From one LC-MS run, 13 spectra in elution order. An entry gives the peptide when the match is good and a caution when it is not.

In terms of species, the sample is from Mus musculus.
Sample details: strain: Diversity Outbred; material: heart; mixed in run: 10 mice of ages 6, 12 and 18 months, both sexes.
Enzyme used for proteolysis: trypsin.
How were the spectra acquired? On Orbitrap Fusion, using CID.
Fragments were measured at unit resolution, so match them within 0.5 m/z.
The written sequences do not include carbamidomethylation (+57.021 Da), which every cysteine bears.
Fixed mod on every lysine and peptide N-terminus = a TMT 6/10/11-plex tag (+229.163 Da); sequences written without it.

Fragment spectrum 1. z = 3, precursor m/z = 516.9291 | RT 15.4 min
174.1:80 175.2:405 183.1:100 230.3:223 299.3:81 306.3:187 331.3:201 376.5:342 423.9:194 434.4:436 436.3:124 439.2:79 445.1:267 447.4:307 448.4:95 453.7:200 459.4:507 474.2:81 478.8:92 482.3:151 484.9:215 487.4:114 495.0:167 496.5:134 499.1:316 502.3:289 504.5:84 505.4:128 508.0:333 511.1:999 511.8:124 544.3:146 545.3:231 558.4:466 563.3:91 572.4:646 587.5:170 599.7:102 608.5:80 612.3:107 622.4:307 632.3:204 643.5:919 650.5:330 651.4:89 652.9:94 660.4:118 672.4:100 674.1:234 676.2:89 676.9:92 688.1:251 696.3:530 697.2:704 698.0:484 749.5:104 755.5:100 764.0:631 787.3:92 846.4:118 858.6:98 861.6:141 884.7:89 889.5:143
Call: TQLAPHSEQMR, carrying a sodium ion in place of a proton (+21.982 Da) at an undetermined site (highly likely)
Organism: Mus musculus
Peak annotations: 175.2: y1, 306.3: y2, 331.3: b1, 434.4: y3, 439.2: b6^2, 453.7: y7^2, 459.4: b2, 511.1: precursor-18^3, 544.3: a3, 558.4: b8^2, 572.4: b3, 622.4: b9^2, 643.5: b4, 672.4: y5, 688.1: b10^2

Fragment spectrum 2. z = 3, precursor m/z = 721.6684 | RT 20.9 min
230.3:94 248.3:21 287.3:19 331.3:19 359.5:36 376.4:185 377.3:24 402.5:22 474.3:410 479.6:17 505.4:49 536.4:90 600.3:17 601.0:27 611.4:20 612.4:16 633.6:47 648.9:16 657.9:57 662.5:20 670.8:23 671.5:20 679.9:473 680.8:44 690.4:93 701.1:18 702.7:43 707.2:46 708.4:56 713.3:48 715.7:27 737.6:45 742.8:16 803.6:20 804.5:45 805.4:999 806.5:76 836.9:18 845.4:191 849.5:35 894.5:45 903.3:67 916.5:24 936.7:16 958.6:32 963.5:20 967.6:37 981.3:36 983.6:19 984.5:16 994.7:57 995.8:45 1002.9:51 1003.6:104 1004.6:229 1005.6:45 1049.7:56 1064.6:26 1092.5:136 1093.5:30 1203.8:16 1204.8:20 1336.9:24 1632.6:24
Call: not identified

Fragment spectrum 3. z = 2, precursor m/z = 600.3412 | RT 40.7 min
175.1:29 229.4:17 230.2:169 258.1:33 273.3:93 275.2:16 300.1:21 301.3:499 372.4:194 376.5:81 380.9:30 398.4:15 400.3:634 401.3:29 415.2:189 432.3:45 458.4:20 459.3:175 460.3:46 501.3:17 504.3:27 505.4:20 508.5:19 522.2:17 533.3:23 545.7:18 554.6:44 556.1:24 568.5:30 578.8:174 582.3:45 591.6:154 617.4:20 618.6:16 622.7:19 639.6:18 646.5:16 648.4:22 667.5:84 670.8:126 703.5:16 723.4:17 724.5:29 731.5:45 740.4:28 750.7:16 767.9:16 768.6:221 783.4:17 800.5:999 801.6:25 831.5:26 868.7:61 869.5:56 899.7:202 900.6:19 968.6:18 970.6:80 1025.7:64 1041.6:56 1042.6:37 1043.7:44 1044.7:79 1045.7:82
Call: AVPGLTPCR (almost certain)
Modified residues: only the fixed ones | Monoisotopic mass: 1198.6695 Da | Organism: Mus musculus | Termini: one end was not made by the enzyme | Order taken from the database: P3-L5, P7-C8
Peak annotations: 175.1: y1, 273.3: a1, 301.3: b1, 372.4: a2, 400.3: b2, 401.3: b2 isotope, 415.2: y3-17, 432.3: y3, 533.3: y4, 591.6: precursor-18^2, 667.5: b5, 768.6: b6, 800.5: y7, 801.6: y7 isotope, 899.7: y8, 900.6: y8 isotope, 1025.7: b8

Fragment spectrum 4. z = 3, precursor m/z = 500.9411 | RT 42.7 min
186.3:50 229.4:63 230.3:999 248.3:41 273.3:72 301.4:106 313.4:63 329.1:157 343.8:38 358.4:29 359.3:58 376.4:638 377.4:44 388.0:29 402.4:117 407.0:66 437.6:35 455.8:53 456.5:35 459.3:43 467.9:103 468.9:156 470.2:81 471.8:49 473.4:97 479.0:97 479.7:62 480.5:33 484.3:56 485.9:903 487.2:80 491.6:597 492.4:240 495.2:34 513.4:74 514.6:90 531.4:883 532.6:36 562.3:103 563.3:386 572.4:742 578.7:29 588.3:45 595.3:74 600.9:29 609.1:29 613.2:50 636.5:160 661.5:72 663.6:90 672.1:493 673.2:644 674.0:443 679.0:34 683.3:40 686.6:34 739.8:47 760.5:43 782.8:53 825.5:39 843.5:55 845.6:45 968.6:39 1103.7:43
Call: unidentified

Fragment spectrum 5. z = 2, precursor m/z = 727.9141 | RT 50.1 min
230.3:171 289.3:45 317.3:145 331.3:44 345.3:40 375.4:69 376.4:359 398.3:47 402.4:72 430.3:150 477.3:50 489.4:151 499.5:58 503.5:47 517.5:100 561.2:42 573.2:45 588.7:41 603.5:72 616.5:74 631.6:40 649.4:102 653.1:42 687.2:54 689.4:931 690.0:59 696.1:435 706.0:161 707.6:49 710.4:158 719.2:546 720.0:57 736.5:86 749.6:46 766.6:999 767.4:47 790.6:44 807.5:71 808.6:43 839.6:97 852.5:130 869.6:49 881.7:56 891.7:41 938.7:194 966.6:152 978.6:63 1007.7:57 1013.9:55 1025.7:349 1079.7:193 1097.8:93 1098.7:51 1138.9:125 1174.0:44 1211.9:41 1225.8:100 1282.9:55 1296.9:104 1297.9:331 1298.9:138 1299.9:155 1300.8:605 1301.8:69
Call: SISGDYNLK (almost certain)
Modified residues: only the fixed ones | Monoisotopic mass: 1453.8182 Da | Organism: Mus musculus | Termini: one end was not made by the enzyme | Order taken from the database: none
Peak annotations: 289.3: a1, 317.3: b1, 376.4: y1, 402.4: a2, 430.3: b2, 489.4: y2 or a3, 499.5: b3-18, 517.5: b3, 603.5: y3, 689.4: b5, 719.2: precursor-18^2, 749.6: y4-17, 766.6: y4, 767.4: y4 isotope, 852.5: b6, 881.7: y5, 938.7: y6, 966.6: b7, 1007.7: y7-18, 1025.7: y7, 1079.7: b8, 1138.9: y8

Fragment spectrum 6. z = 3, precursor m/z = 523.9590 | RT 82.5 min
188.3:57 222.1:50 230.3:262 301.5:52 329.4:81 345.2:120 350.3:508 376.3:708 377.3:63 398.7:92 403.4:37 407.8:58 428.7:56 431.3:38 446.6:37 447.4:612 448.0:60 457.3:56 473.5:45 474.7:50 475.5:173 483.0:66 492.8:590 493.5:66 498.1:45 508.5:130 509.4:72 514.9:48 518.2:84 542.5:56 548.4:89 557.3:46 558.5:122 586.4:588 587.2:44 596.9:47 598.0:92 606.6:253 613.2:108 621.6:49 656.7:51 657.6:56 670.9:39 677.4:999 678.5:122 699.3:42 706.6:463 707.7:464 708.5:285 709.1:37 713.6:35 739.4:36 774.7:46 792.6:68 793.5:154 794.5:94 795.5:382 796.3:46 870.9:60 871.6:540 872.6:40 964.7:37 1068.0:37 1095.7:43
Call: unassigned

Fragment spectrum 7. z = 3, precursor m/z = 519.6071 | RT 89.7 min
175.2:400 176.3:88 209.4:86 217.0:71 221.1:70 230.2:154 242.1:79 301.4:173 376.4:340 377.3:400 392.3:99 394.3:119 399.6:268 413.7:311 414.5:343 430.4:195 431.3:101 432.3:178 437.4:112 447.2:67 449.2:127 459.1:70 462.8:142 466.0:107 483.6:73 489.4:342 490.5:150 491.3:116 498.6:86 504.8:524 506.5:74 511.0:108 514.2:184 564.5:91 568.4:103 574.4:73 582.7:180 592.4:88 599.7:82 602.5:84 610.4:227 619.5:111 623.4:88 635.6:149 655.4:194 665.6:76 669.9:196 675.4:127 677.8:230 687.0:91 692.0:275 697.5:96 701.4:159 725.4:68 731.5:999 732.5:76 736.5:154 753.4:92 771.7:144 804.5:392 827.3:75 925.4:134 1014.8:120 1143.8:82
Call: not identified

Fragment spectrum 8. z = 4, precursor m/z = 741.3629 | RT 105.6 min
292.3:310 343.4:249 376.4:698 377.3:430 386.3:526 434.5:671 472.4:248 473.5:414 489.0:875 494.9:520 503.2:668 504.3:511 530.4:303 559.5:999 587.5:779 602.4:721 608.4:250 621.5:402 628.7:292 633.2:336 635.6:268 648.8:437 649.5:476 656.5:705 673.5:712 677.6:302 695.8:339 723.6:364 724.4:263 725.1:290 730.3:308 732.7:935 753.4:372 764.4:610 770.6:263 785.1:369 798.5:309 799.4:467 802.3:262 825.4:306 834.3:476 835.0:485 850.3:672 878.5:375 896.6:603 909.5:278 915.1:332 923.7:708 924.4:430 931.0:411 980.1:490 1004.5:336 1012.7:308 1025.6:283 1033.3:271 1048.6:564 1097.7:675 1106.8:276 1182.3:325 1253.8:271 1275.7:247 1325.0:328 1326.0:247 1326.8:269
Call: not identified

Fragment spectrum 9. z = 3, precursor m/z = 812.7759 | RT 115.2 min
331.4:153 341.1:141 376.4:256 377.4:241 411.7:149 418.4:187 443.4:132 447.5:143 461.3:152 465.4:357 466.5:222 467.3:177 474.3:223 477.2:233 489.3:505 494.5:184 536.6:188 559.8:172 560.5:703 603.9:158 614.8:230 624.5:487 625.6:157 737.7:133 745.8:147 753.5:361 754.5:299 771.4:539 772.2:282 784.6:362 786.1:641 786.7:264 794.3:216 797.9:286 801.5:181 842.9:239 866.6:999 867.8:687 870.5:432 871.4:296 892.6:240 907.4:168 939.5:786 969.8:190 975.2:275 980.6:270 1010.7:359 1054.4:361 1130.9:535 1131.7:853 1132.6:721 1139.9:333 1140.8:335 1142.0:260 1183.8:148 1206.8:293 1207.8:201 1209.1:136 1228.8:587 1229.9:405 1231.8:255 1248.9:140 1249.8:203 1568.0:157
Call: TSAAPGGVPLQPQDLEFTK + a sodium ion in place of a proton (+21.982 Da) (site open) (highly likely)
Organism: Mus musculus
Peak annotations: 331.4: b1, 376.4: y1, 418.4: b2, 461.3: a3, 477.2: y2, 489.3: b3, 560.5: b4, 624.5: y3, 625.6: y3 isotope, 753.5: y4, 771.4: b7, 772.2: b7 isotope, 786.1: b14^2, 842.9: b15^2, 866.6: y5, 870.5: b8, 871.4: b8 isotope, 907.4: b16^2, 980.6: b17^2, 1131.7: y7, 1132.6: y7 isotope, 1228.8: y8, 1229.9: y8 isotope

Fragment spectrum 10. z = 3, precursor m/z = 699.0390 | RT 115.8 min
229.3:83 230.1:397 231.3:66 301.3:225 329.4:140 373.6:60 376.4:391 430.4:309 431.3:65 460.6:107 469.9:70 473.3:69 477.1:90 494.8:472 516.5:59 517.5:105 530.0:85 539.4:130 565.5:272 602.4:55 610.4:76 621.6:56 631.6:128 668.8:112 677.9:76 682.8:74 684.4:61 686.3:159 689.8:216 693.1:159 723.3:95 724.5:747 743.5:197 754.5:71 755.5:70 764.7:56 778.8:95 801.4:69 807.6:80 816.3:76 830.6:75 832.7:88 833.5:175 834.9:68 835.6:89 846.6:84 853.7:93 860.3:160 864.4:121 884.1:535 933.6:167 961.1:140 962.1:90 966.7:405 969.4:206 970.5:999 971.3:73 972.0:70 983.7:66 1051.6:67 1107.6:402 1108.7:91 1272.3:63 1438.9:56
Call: VTSAYLQDIENAYK, carrying a sodium ion in place of a proton (+21.982 Da) at an undetermined site (highly likely)
Organism: Mus musculus
Peak annotations: 301.3: a1, 329.4: b1, 376.4: y1, 430.4: b2, 431.3: b2 isotope, 517.5: b3, 539.4: y2, 565.5: b8^2, 610.4: y3, 686.3: b10^2, 693.1: precursor-18^3, 724.5: y4, 743.5: b11^2, 754.5: y10^2, 778.8: b12^2, 833.5: y12^2, 835.6: y5-18, 846.6: b6-18, 853.7: y5, 864.4: b6, 884.1: y13^2, 966.7: y6

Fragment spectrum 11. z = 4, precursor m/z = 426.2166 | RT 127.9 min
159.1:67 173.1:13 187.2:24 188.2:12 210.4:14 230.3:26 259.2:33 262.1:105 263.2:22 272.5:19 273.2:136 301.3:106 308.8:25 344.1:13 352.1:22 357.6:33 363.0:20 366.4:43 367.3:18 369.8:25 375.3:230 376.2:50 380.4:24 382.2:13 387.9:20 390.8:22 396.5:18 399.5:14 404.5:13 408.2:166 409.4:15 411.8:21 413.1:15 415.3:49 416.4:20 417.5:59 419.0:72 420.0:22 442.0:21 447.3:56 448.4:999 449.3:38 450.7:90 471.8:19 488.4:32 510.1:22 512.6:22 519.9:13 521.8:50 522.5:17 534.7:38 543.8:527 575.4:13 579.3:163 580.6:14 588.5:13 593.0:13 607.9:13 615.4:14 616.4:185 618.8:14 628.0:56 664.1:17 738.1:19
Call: AFPAWADTSILSR with a calcium ion in place of two protons (+37.947 Da); the site is not settled (highly likely)
Organism: Mus musculus
Peak annotations: 159.1: immonium W, 262.1: y2, 273.2: b3^2 or a1, 301.3: b1, 375.3: y3, 376.2: y3 isotope, 415.3: y7^2, 448.4: b2, 449.3: b2 isotope, 450.7: y8^2, 488.4: y4, 543.8: y9^2, 579.3: y10^2, 616.4: b4, 628.0: y11^2

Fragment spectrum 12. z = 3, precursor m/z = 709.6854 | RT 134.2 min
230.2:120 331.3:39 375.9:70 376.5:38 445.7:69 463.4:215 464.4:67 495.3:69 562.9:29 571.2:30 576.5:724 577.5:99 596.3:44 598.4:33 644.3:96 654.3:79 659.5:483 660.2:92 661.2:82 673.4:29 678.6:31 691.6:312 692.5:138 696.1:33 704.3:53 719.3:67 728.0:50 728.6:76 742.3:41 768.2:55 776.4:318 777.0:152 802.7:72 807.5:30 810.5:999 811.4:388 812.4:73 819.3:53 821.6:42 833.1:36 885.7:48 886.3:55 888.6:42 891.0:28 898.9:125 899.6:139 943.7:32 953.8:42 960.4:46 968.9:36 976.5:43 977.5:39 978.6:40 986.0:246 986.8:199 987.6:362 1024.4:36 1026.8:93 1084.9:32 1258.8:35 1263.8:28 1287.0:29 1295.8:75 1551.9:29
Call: TCGFDFSGALEDISK plus a sodium ion in place of a proton (+21.982 Da), site not determined (highly likely)
Organism: Mus musculus
Peak annotations: 331.3: b1, 376.5: y1, 463.4: y2, 464.4: y2 isotope, 576.5: y3, 577.5: y3 isotope, 659.5: y10^2, 691.6: y4, 692.5: y4 isotope, 776.4: b12^2, 810.5: b5, 811.4: b5 isotope, 819.3: y13^2, 833.1: b13^2, 898.9: y14^2, 1026.8: y7

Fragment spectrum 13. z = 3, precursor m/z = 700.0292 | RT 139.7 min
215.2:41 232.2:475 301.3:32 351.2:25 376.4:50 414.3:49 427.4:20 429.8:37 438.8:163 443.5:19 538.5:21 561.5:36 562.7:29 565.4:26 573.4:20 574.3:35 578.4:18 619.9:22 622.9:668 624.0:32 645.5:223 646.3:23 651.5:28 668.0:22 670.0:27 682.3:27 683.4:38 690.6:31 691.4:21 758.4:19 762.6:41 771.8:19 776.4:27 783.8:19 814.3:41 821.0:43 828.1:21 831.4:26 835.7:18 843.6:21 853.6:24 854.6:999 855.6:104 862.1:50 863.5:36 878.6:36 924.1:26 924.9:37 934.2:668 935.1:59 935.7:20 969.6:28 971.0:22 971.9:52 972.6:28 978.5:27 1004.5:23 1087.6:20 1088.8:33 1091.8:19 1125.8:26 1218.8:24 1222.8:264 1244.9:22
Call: AIFASGSPFDPVTLPDGR + a sodium ion in place of a proton (+21.982 Da) (site open) (about even)
Peak annotations: 215.2: y2-17, 232.2: y2, 301.3: b1, 414.3: b2, 561.5: b3, 622.9: b10^2, 690.6: y13^2, 828.1: b14^2, 854.6: y8, 855.6: y8 isotope, 863.5: b7, 934.2: b16^2